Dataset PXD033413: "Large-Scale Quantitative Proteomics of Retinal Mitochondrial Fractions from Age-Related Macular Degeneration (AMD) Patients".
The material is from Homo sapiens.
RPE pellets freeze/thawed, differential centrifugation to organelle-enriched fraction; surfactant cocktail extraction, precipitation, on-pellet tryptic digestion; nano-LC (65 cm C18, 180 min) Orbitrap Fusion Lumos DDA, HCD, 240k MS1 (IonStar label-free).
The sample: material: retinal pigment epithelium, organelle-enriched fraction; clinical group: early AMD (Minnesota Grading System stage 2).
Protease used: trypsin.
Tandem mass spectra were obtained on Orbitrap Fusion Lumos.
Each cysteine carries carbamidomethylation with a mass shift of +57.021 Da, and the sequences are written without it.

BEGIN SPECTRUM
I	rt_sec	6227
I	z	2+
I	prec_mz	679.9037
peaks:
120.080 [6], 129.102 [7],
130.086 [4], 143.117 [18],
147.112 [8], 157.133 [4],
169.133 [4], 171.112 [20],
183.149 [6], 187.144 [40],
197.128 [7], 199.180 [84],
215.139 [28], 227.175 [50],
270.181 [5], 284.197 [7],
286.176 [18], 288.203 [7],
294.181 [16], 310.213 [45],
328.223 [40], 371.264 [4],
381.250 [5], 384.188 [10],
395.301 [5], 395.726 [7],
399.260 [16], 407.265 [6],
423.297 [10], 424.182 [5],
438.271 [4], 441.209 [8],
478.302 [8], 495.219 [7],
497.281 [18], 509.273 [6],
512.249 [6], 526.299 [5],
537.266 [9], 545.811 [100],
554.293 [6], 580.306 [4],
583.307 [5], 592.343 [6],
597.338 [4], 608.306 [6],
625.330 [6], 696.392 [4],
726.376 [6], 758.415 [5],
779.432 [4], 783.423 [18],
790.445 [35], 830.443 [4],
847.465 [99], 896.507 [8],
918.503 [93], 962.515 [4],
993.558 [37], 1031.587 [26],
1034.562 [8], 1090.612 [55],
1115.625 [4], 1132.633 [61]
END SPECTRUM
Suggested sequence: IITLAGPTNAIFK (secure, 99%)
Mods: none
Calculated mass: 1357.7969 Da
Mass error: -3.0 ppm
Backbone bonds with an ion: 10 of 12
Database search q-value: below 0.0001
Organism: Homo sapiens
Fragment assignments:
147.112  y1
294.181  y2
407.265  y3
478.302  y4
592.343  y5
790.445  y7
395.726  y7^2+
847.465  y8
918.503  y9
1031.587  y10
1132.633  y11
227.175  b2
328.223  b3
129.102  y1-H2O
130.086  y1-NH3
830.443  y8-NH3
310.213  b3-H2O
423.297  b4-H2O
199.180  a2
187.144  IT-CO internal
197.128  IT-H2O internal
215.139  IT internal
286.176  TLA internal
384.188  PTNA internal
399.260  ITLA internal
120.080  imm F
Probably co-isolated: AVVPPISLSTTFK (2+, m/z 680.40): b2 171.112, b3 270.181, y5 583.307, y6 696.392, y7 783.423, y8 896.507, y9 993.558, y10 1090.612